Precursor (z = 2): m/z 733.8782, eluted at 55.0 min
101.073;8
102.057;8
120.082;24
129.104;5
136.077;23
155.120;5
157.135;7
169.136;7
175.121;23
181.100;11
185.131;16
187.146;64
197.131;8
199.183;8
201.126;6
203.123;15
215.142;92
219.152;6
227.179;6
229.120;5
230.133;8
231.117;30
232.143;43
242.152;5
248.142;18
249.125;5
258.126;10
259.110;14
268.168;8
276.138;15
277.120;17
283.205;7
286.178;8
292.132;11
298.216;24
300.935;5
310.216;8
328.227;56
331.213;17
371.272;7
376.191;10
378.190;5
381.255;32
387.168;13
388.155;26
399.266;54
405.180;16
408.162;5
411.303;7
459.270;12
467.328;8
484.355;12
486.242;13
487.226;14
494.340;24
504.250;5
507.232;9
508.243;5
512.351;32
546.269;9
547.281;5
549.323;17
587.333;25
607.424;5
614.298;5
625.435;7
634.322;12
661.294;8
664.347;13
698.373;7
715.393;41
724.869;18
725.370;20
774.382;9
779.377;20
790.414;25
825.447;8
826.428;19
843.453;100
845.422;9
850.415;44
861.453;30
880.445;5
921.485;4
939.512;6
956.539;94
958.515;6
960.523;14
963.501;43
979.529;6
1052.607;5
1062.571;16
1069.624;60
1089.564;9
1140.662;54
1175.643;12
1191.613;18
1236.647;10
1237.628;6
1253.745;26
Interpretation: QFEVLADDFQVR
Probability: 0.99
Elemental formula: C66H99N17O21
Theoretical neutral mass: 1465.7201 Da
Matched intensity: 24%
Protein: Hydroxymethylpyrimidine/phosphomethylpyrimidine kinase (thiD, A0AB35G109)
Residues: 64-75
Taxon: Leuconostoc gelidum
Order taken from the database: Q1-F2, F9-V11
Fragment assignments:
mz,ion
850.415,y7
963.501,y8
388.155,b3-17
120.082,F immonium
175.121,y1
779.377,y6
725.370,precursor-17^2
248.142,a2
724.869,precursor-18^2
1191.613,y10
549.323,y4
405.180,b3
1062.571,y9
276.138,b2
259.110,b2-17
487.226,b4-17
664.347,y5
486.242,b4-18
387.168,b3-18
376.191,internal FEV
258.126,b2-18
101.073,a1
102.057,E immonium
504.250,b4
Apparently also in the isolation window: TLLALIQQQQVGR (2+), giving b2 215.142, y2 232.143, b3 328.227, y3 331.213, b4 399.266, y4 459.270, b5 512.351, y5 587.333, b6 625.435, y6 715.393, y7 843.453, y8 956.539, y9 1069.624, y10 1140.662, y11 1253.745

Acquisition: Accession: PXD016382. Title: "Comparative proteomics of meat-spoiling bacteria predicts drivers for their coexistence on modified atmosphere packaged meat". Conditions of this sample: material: bacterial cells; medium: meat simulation medium; time: exponential growth phase. Proteolytic enzyme: trypsin. Instrument = Q Exactive HF-X; fragmentation = HCD.